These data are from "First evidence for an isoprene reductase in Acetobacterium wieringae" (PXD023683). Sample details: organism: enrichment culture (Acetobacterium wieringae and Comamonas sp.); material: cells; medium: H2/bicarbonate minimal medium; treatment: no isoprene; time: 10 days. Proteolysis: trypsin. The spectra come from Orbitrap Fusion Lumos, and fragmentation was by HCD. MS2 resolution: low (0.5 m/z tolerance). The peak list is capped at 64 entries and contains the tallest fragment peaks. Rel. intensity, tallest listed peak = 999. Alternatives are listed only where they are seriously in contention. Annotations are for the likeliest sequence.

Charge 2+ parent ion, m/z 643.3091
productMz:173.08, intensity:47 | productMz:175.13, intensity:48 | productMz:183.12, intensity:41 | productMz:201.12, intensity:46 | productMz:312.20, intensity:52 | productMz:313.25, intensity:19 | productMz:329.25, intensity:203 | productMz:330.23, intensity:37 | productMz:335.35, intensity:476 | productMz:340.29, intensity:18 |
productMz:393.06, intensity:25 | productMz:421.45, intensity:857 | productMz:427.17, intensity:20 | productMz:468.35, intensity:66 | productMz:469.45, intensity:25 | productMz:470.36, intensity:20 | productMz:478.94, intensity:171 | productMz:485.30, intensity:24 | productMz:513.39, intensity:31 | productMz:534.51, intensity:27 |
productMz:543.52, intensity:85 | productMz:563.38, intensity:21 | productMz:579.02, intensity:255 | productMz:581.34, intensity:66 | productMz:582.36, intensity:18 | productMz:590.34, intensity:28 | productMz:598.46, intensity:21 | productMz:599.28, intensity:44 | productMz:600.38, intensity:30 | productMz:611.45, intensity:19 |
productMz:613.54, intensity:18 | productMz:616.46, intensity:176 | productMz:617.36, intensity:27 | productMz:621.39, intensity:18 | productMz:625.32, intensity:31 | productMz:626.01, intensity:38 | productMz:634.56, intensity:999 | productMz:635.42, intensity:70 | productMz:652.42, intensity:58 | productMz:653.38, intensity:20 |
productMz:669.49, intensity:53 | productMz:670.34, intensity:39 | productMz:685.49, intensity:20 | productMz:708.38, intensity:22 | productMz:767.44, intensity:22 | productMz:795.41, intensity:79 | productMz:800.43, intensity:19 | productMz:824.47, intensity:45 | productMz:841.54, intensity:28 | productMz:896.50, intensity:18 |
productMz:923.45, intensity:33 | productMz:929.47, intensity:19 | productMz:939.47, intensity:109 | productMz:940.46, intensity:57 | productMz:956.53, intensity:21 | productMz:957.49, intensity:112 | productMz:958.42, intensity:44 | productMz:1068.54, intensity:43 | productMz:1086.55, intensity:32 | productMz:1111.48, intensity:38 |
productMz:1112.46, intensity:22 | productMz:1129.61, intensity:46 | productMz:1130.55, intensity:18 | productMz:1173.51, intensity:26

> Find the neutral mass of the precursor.
It comes to 1284.604 Da, via (m/z − 1.00728) × 2.

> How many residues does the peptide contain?
A total of 12 residues.

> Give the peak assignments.
y_1 175.13, y_3 329.25, y_4 485.30, y_5 598.46, y_6 669.49, y_6++ 335.35, y_8 841.54, y_8++ 421.45, y_9 956.53, y_9++ 478.94, y_10++ 543.52, y_11++ 579.02, b_2 201.12, b_9 957.49, b_11 1111.48, y_4-NH3 468.35, y_5-NH3 581.34, y_6-NH3 652.42, y_7-NH3 767.44, y_8-NH3 824.47, y_10-NH3 1068.54, b_2-H2O 183.12, b_4-H2O 427.17, b_6-H2O 599.28, a_2 173.08, b_9-H2O or y_9-NH3 939.47, p-H2O++ 634.56, y_4-NH3 13C 469.45, y_5-NH3 13C 582.36, y_6-NH3 13C 653.38, b_9 13C 958.42, b_11 13C 1112.46

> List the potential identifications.
* EAEDGDALRPGR (confidence 0.99)

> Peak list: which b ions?
b2, b9 and b11.